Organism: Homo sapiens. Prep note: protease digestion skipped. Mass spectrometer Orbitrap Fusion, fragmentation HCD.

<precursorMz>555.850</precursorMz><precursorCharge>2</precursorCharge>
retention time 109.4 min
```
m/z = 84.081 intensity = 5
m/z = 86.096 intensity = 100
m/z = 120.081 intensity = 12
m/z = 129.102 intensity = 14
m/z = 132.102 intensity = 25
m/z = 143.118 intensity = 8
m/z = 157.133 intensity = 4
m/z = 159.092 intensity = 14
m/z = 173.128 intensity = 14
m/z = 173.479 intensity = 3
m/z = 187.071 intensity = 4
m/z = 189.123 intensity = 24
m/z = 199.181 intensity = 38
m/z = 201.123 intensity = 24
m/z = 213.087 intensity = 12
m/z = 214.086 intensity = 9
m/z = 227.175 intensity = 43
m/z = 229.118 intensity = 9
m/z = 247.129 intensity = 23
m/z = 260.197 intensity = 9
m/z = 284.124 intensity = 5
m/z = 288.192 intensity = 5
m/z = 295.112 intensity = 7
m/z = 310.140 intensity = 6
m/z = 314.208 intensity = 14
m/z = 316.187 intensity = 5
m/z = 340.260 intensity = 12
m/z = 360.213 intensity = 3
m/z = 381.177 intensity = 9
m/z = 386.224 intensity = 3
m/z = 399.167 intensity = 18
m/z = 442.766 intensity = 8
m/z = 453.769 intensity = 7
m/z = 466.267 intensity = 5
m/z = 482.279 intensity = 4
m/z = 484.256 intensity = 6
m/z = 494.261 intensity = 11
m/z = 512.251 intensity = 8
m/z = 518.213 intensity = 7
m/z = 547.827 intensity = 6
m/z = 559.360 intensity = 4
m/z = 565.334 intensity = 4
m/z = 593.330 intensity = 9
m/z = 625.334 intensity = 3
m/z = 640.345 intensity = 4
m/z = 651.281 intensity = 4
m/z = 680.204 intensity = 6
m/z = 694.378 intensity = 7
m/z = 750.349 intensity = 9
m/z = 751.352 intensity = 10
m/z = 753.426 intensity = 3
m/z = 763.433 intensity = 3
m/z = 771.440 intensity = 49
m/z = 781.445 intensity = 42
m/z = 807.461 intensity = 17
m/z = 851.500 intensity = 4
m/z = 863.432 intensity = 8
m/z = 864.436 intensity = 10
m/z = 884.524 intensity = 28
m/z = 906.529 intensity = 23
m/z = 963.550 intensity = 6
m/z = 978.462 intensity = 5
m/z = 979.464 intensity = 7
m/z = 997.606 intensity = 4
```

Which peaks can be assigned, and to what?
132.102 [y1] | 260.197 [y2] | 559.360 [y4] | 771.440 [y6] | 386.224 [y6^2] | 884.524 [y7] | 442.766 [y7^2] | 997.606 [y8] | 227.175 [b2] | 340.260 [b3] | 851.500 [b7] | 753.426 [y6-H2O] | 199.181 [a2] | 213.087 [internal-PD] | 399.167 [internal-PDW] | 512.251 [internal-LPDW] | 640.345 [internal-PDWLK] | 84.081 [Imm-K-NH3] | 86.096 [Imm-L/I] | 159.092 [Imm-W]

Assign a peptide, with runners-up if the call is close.
- LLLPDWLKL (confident, 99%)

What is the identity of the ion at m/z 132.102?
The peak at m/z 132.102 is y1: the last residue (L), charge 1+.

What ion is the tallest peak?
Ion: Imm-L/I. m/z: 86.096. Corresponds to the immonium ion of leucine or isoleucine.

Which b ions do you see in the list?
b2, b3 and b7.